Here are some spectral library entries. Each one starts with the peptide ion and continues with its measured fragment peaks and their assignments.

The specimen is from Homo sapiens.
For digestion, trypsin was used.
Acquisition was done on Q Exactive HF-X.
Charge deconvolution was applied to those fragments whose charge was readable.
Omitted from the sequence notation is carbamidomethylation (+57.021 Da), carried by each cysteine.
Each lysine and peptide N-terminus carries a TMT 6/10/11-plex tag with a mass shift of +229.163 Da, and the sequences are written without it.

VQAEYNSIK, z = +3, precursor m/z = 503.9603
(101.071 2) [imm Q]
(102.055 11) [imm E]
(110.072 37)
(112.087 3)
(113.071 1)
(115.087 2)
(116.071 2)
(119.049 4)
(120.081 9)
(136.076 77) [imm Y]
(144.066 3)
(155.118 1)
(156.114 2)
(156.124 1)
(157.061 1)
(158.093 5)
(158.136 2)
(166.061 1)
(172.061 4)
(173.092 1) [int. AE-CO]
(173.129 6) [int. SI-CO]
(173.150 4)
(174.088 2) [int. NS-CO]
(175.119 24)
(175.157 2)
(176.160 3)
(183.113 4) [int. SI-H2O]
(184.072 1) [int. NS-H2O]
(186.153 4)
(188.160 4)
(201.087 4) [int. AE]
(201.124 2) [int. SI]
(202.082 3) [int. NS]
(215.155 2)
(229.153 3)
(229.167 2)
(230.171 100) [whole tag]
(233.093 1)
(247.108 4)
(248.181 18)
(271.130 4)
(273.213 3)
(288.204 39)
(301.208 6)
(301.245 7) [a1]
(304.162 6)
(313.244 5)
(329.241 23) [b1]
(330.271 4)
(343.255 2)
(346.266 3)
(359.250 2) [y1-NH3]
(375.274 3)
(376.277 96) [y1]
(386.261 6)
(414.292 5)
(429.303 4) [a2]
(441.304 9)
(447.314 11)
(457.299 42) [b2]
(480.259 2)
(486.325 4)
(487.309 11)
(489.361 18) [y2]
(500.341 11) [a3]
(511.309 3) [b3-NH3]
(528.336 29) [b3]
(534.346 4)
(554.329 3)
(576.394 16) [y3]
(586.379 1)
(599.375 2)
(609.335 1)
(629.384 13) [a4]
(657.378 46) [b4]
(673.408 5) [y4-NH3]
(678.426 1)
(690.439 5) [y4]
(695.339 1)
(774.440 1)
(780.451 2)
(781.449 4)
(792.450 2) [a5]
(815.541 11)
(820.442 8) [b5]
(836.480 1) [y5-NH3]
(934.488 2) [b6]
(978.631 2)
(1006.663 50)
(1009.567 3)
(1065.552 3)
(1068.561 1)
(1083.637 3)
(1137.705 5)
(1180.728 2)
(1208.720 3)
(1222.676 10)
(1239.759 7)
(1371.786 2)
(1605.993 2)
Conf.: 0.99